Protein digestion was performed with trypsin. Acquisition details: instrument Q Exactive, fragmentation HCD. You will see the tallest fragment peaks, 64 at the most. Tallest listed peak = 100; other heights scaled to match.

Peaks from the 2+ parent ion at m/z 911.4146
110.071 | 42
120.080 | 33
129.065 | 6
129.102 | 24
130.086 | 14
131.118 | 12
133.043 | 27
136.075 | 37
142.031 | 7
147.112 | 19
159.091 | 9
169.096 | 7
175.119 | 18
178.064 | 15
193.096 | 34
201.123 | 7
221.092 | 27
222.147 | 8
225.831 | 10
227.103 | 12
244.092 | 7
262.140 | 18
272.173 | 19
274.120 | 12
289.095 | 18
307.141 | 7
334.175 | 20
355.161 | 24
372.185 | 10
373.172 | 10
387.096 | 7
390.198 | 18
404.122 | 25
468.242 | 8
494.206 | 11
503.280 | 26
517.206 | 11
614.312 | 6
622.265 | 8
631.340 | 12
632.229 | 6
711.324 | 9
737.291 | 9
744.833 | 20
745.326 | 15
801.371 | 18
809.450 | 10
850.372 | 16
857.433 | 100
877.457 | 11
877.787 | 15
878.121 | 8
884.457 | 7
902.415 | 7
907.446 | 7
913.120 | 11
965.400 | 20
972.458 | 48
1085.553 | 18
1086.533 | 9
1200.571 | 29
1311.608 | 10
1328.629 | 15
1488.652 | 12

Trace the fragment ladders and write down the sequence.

The precursor ion at m/z 911.4146 carries charge 2+, so its neutral mass is 1820.815 Da.

For the y series, read from the C-terminus and start from water plus a proton (19.018):
y1 147.112: +128.094 = K
y2 262.140: +115.028 = D
y3 390.198: +128.058 = Q
y4 503.280: +113.082 = L/I
y5 631.340: +128.060 = Q
y7 857.433: +226.093 = possibly E + P (order not shown)
y8 972.458: +115.025 = D
y9 1085.553: +113.095 = L/I
y10 1200.571: +115.018 = D
y11 1328.629: +128.058 = Q
y12 1488.652: +160.023 = C(+57.02)
Last y ion to MH+: 333.17 = a gap, not read here

The b-ion series, read from the N-terminus, with a start of 1.007 (one proton):
b2 221.092: +220.085 = possibly G + Y (order not shown)
b3 334.175: +113.083 = L/I
b4 494.206: +160.031 = C(+57.02)
b5 622.265: +128.059 = Q
b6 737.291: +115.026 = D
b7 850.372: +113.081 = L/I
b8 965.400: +115.028 = D

Putting the steps together: [220.085]LC[Carbamidomethyl]QDLD[226.093]QLQDK. This is not a full sequence. L = Leu or Ile.

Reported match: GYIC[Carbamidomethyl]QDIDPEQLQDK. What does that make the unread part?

- GY: calculated 220.085, observed 220.085
- PE: calculated 226.095, observed 226.093
The whole peptide comes to 1820.825 Da, against 1820.815 measured.

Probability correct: 99%
Ions assigned:
ion	m/z
y1-H2O	129.102
y1-NH3	130.086
immonium C(cam)	133.043
immonium Y	136.075
y1	147.112
a2	193.096
b2	221.092
internal PE	227.103
internal QD	244.092
y2	262.140
internal IC[Carbamidomethyl]	274.120
internal C[Carbamidomethyl]Q	289.095
b3	334.175
internal PEQ	355.161
y3-H2O	372.185
y3-NH3	373.172
y3	390.198
internal C[Carbamidomethyl]QD	404.122
internal PEQL	468.242
b4	494.206
y4	503.280
internal IC[Carbamidomethyl]QD	517.206
y5-NH3	614.312
b5	622.265
y5	631.340
internal PEQLQD	711.324
b6	737.291
y12++	744.833
y13++	801.371
b7	850.372
y7	857.433
parent-H2O++	902.415
b8	965.400
y8	972.458
y9	1085.553
y10	1200.571
y11-NH3	1311.608
y11	1328.629
y12	1488.652